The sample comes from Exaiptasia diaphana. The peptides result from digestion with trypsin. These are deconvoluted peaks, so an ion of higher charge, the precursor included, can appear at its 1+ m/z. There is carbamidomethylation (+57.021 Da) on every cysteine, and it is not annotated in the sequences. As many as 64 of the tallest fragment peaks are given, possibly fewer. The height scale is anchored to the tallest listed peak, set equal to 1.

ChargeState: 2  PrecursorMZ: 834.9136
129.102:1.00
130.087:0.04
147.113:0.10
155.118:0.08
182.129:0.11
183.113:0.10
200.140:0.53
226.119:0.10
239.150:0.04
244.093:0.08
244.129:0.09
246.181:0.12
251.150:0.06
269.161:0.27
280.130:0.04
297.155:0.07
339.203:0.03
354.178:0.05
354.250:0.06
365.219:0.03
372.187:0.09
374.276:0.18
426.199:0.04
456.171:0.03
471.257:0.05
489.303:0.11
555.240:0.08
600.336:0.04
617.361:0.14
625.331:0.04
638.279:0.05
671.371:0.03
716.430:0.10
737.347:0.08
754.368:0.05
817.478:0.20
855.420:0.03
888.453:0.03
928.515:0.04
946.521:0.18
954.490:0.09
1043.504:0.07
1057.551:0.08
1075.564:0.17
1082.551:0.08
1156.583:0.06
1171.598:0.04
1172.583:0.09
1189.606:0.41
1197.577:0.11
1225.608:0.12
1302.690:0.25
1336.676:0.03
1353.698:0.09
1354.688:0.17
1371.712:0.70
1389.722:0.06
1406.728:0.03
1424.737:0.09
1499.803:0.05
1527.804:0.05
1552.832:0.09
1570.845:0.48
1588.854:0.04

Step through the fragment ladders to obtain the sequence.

The neutral mass of the precursor (m/z 834.9136, 2+) is 1667.813 Da.

y-ion ladder, read starting at the C-terminus, from H2O plus a proton (19.018):
y1 147.113: +128.095 = K
y2 246.181: +99.068 = V
y3 374.276: +128.095 = K
y4 489.303: +115.027 = D
y5 617.361: +128.058 = Q
y6 716.430: +99.069 = V
y7 817.478: +101.048 = T
y8 946.521: +129.043 = E
y9 1075.564: +129.043 = E
y10 1189.606: +114.042 = N
y11 1302.690: +113.084 = L/I
Whole peptide (MH+) minus the last y ion: 366.13 = a gap, not read here

From these steps alone: <gap 366.13>LNEETVQDKVK. I and L are not distinguished.

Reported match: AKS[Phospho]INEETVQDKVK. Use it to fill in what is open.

AKS[Phospho] weighs 366.130, for the gap of 366.13.
Total: 1667.813 Da calculated, 1667.813 Da from the precursor.

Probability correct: 99%
Peaks accounted for: y1-H2O (129.10), y1-NH3 (130.09), y1 (147.11), b2-H2O (182.13), b2-NH3 (183.11), b2 (200.14), int(NE) (244.09), int(DK) (244.13), y2 (246.18), b3-H3PO4 (269.16), int(QDK) (372.19), y3 (374.28), int(VQDK) (471.26), y4 (489.30), y5-NH3 (600.34), y5 (617.36), b6-H3PO4 (625.33), y6 (716.43), b7-H3PO4 (754.37), y7 (817.48), b8-H3PO4 (855.42), y8-H2O (928.52), y8 (946.52), b9-H3PO4 (954.49), y9-H2O (1057.55), y9 (1075.56), b10-H3PO4 (1082.55), y10-H2O (1171.60), y10-NH3 (1172.58), y10 (1189.61), b11-H3PO4 (1197.58), y11 (1302.69), y12-H3PO4 (1371.71), b13-H3PO4 (1424.74), y13-H3PO4 (1499.80)